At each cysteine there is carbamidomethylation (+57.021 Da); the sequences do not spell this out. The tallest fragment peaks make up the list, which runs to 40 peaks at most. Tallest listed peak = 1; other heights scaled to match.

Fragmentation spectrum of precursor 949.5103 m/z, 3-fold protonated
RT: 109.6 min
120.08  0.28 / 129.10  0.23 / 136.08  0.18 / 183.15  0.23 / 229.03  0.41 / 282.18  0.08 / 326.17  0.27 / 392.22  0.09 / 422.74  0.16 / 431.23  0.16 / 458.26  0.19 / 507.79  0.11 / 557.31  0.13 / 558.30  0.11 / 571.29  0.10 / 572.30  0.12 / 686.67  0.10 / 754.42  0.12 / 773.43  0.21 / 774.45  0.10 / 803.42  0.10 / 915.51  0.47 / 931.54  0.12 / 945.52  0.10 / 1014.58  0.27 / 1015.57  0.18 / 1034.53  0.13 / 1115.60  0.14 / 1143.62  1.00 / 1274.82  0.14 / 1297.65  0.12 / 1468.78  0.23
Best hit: RIVAFADAAVEPIDFPIAPVYAASMVL
Probability correct: 60%
Neutral mass: 2845.509 Da
Marked peaks:
120.08  0.28 [imm. F] / 129.10  0.23 [?] / 136.08  0.18 [imm. Y] / 183.15  0.23 [?] / 229.03  0.41 [?] / 282.18  0.08 [internal PIA] / 326.17  0.27 [internal VEP] / 392.22  0.09 [?] / 422.74  0.16 [b8++] / 431.23  0.16 [y4-H2O] / 458.26  0.19 [b9++] / 507.79  0.11 [b10++] / 557.31  0.13 [?] / 558.30  0.11 [?] / 571.29  0.10 [?] / 572.30  0.12 [?] / 686.67  0.10 [?] / 754.42  0.12 [?] / 773.43  0.21 [b7] / 774.45  0.10 [?] / 803.42  0.10 [?] / 915.51  0.47 [b9] / 931.54  0.12 [?] / 945.52  0.10 [?] / 1014.58  0.27 [b10] / 1015.57  0.18 [?] / 1034.53  0.13 [?] / 1115.60  0.14 [?] / 1143.62  1.00 [b11] / 1274.82  0.14 [?] / 1297.65  0.12 [?] / 1468.78  0.23 [b14]

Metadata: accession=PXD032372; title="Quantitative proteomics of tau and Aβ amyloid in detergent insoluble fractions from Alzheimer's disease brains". Taxon: Homo sapiens. The sample: material: frontal cortex; clinical group: Alzheimer's disease. Cleavage enzyme: Lys-N. The instrument in this experiment was Orbitrap Eclipse; ions were fragmented by HCD.